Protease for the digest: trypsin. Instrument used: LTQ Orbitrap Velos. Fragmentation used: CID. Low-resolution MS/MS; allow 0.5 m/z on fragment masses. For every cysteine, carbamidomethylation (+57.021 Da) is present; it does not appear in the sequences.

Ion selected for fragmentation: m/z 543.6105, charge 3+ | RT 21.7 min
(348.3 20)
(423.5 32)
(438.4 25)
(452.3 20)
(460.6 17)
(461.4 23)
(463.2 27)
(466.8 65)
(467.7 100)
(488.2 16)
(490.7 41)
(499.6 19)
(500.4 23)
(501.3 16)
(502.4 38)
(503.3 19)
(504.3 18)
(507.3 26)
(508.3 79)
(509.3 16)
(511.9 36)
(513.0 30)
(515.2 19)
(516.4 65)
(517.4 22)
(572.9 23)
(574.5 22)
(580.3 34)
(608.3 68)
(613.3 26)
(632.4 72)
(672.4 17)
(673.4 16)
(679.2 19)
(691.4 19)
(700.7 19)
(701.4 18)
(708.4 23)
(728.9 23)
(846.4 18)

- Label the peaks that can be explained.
  y(5)	580.3
y(6)	708.4
y(7)^2	423.5
y(8)^2	466.8
y(11)^2	632.4
y(12)^3	467.7
b(8)^2	461.4
y(6)-NH3	691.4
b(4)-H2O	463.2
b(6)-H2O	679.2
b(8)-H2O^2	452.3
b(9)-H2O^2	516.4
b(10)-H2O^2	572.9
b(13)-H2O^2	728.9

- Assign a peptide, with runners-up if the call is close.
  1. EVHDSESHQLALQK[Label:13C(6)15N(2)] (very strong, 99%)

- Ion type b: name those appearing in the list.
  b8.

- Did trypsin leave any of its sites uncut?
  No.

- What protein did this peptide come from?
  Serine/threonine-protein kinase MRCK beta (CDC42BPB, Q9Y5S2), residues 718 to 731.

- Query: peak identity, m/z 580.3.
  The ion observed at m/z 580.3 is y(5). It represents the last 5 residues (LALQK), charge 1+.